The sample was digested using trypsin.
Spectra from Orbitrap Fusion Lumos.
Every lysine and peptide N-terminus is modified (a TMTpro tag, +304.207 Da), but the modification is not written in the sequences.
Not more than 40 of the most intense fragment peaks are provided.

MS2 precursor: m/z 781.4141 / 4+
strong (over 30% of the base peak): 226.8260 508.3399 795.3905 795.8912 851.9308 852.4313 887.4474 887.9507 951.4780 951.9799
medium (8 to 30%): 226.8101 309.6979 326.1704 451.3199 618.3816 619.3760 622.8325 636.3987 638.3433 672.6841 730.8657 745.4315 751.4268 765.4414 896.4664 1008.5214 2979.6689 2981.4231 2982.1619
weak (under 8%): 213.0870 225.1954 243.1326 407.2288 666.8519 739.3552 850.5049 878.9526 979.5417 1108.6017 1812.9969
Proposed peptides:
1) FADLVEQHSEELAQLETLEQGK - 0.99
Modified residues: only the fixed ones; Calculated mass: 3121.6429 Da; Error: -5.0 ppm; Intensity explained: 70%; Bonds covered: 16 of 21
Assignments:
internal EL	243.1326
y1+	451.3199
y2+	508.3399
y3-NH3+	619.3760
b8++	622.8325
y3+	636.3987
b3+	638.3433
y15+++	672.6841
b10++	730.8657
b4+	751.4268
y4+	765.4414
b11++	795.3905
b11++ iso1	795.8912
b5+	850.5049
b12++	851.9308
b12++ iso1	852.4313
b13++	887.4474
b13++ iso1	887.9507
b14++	951.4780
b14++ iso1	951.9799
b6+	979.5417
y15++	1008.5214
y7+	1108.6017